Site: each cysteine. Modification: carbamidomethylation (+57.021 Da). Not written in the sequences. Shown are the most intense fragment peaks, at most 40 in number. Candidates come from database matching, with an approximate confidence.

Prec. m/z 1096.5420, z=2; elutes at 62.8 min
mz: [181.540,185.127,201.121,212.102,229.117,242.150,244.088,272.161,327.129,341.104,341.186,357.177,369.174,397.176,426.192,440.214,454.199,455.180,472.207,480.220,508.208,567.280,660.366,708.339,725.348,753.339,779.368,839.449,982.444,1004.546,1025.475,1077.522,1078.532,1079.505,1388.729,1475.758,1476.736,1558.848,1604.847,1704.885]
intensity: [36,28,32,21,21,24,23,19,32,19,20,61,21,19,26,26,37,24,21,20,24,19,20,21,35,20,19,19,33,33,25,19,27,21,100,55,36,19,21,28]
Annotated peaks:
  1388.729 y14+
  357.177 b3+
  1475.758 y15+
  1004.546 y10+
  201.121 a2+
  1704.885 y17+
  229.117 b2+
  660.366 y6+
  272.161 LSA internal
Match: DIQMTQSPSSLSASVGDRVTI
Confidence in the match: highly likely, 90%
Modifications: none | Chemical formula: C90H154N26O35S | Calculated mass: 2191.0791 Da | Share of listed intensity explained: 33% | Backbone bonds with an ion: 7 of 20 | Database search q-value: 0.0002 | Observed mass: 2191.069 Da | Order not shown by the fragments: D1-I2, T5-Q6, P8-L11, S12-V15, G16-I21

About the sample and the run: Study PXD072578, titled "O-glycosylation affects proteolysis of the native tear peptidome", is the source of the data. The sample was obtained from Homo sapiens. Conditions of this sample: material: tear fluid; extract: endogenous peptides (10 kDa filtrate). The peptides went into the measurement without being digested by a protease. Tandem mass spectra were obtained on Orbitrap Eclipse by means of HCD fragmentation.